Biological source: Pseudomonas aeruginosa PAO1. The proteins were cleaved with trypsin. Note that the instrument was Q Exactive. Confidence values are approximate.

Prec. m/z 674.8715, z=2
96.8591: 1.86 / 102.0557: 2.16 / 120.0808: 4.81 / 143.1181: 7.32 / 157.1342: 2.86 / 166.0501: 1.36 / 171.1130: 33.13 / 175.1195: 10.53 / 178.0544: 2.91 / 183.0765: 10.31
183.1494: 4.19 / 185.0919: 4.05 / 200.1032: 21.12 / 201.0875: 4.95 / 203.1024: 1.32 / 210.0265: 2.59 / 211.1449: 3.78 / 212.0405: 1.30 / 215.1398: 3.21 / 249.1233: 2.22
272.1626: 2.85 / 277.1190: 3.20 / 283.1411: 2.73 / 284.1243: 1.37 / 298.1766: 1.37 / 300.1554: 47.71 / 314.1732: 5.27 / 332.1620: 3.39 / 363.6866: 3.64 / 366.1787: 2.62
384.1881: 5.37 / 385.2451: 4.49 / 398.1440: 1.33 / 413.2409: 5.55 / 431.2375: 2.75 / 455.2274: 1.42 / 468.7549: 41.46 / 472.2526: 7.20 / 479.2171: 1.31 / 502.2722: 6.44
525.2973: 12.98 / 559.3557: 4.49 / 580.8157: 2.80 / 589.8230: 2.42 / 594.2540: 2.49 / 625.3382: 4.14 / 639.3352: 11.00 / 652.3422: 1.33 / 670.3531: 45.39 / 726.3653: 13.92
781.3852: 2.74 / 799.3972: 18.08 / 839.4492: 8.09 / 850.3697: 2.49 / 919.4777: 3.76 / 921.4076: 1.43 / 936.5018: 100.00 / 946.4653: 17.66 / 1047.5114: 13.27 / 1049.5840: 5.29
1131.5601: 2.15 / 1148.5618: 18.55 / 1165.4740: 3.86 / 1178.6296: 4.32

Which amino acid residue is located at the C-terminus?
Arginine, symbol R.

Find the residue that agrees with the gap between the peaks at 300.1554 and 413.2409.
Difference 113.0855, in line with leucine or isoleucine (L/I) (residue mass 113.0841).

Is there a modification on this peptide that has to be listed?
No reportable modification.

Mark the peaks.
m/z 175.1195: y1
m/z 431.2375: y3
m/z 502.2722: y4
m/z 639.3352: y5
m/z 726.3653: y6
m/z 363.6866: y6²⁺
m/z 839.4492: y7
m/z 936.5018: y8
m/z 468.7549: y8²⁺
m/z 1049.5840: y9
m/z 525.2973: y9²⁺
m/z 1178.6296: y10
m/z 589.8230: y10²⁺
m/z 625.3382: y11²⁺
m/z 171.1130: b2
m/z 300.1554: b3
m/z 413.2409: b4
m/z 919.4777: y8-NH3
m/z 580.8157: y10-H2O²⁺
m/z 143.1181: a2
m/z 272.1626: a3
m/z 385.2451: a4
m/z 183.0765: internal-AE-H2O
m/z 183.1494: internal-LP-CO
m/z 201.0875: internal-AE
m/z 211.1449: internal-LP
m/z 298.1766: internal-PLS
m/z 314.1732: internal-AEL
m/z 102.0557: immonium E

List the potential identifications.
VAELPLSHAQQR
Probability correct: 0.99
Looks chimeric with: AQTTFEPTPAER, charge 2, m/z 674.33; its peaks: b2 200.1032, y4 472.2526, y6 670.3531, y7 799.3972, y8 946.4653, y9 1047.5114, y10 1148.5618